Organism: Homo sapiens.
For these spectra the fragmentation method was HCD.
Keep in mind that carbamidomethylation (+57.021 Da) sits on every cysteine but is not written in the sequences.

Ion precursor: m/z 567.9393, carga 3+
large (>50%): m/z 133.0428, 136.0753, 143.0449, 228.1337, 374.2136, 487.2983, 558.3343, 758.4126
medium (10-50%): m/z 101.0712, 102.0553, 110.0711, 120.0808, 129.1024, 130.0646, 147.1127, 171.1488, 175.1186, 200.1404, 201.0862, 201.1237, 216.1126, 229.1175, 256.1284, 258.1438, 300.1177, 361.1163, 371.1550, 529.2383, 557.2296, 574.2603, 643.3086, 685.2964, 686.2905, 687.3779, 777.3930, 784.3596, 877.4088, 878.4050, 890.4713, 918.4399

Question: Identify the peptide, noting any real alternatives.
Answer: SPDAWQVCAEALAQR, probability 0.99

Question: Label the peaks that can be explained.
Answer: 101.07 Imm-Q, 102.06 Imm-E, 133.04 Imm-C(cam), 175.12 y1, 300.12 b3, 361.12 internal-CAE, 371.16 b4, 374.21 y3, 487.30 y4, 529.24 a5, 557.23 b5, 558.33 y5, 685.30 b6, 687.38 y6, 758.41 y7, 784.36 b7, 918.44 y8

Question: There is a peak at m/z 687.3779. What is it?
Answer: For m/z 687.3779, the assignment is y6: the last 6 residues (EALAQR), charge 1+.

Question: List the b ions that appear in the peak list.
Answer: b3, b4, b5, b6 and b7.

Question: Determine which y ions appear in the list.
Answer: y1, y3, y4, y5, y6, y7 and y8.